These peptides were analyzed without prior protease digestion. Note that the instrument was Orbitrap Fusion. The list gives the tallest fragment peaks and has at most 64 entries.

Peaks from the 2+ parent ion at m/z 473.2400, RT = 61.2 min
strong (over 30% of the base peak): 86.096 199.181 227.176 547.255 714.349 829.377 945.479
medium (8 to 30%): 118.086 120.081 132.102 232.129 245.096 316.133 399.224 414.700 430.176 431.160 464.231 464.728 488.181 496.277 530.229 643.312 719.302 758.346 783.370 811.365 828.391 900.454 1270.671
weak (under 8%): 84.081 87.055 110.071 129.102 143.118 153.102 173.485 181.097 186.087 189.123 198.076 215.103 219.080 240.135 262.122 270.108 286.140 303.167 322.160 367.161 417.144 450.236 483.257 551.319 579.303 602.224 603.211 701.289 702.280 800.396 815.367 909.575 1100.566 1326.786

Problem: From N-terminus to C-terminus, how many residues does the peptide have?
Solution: 9 residues in total.

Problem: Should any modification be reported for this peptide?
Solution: Yes. To be listed: oxidation on M6.

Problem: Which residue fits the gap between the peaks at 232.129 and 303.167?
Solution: The difference is 71.038, which corresponds to alanine (A), residue mass 71.037.

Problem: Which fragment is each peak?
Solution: [(86.10, "Imm-L/I"), (87.06, "Imm-N"), (118.09, "y1"), (186.09, "internal AN"), (199.18, "a2"), (215.10, "y2-NH3"), (219.08, "internal M(+15.99)A"), (227.18, "b2"), (232.13, "y2"), (245.10, "internal PM(+15.99)"), (270.11, "internal GDP"), (286.14, "y3-NH3"), (303.17, "y3"), (316.13, "internal PM(+15.99)A"), (399.22, "b4"), (417.14, "internal GDPM(+15.99)"), (430.18, "internal PM(+15.99)AN"), (431.16, "internal DPM(+15.99)A"), (464.23, "precursor-H2O++"), (464.73, "precursor-NH3++"), (483.26, "y5-CH4SO"), (496.28, "b5"), (530.23, "y5-NH3"), (547.26, "y5"), (643.31, "b6"), (701.29, "y7-H2O"), (702.28, "y7-NH3"), (714.35, "b7"), (719.30, "y7"), (800.40, "a8"), (811.37, "b8-NH3"), (815.37, "y8-NH3"), (828.39, "b8")]

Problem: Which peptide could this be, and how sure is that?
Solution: LLGDPM(+15.99)ANV - 99%

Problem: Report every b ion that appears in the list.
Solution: b2, b4, b5, b6, b7 and b8.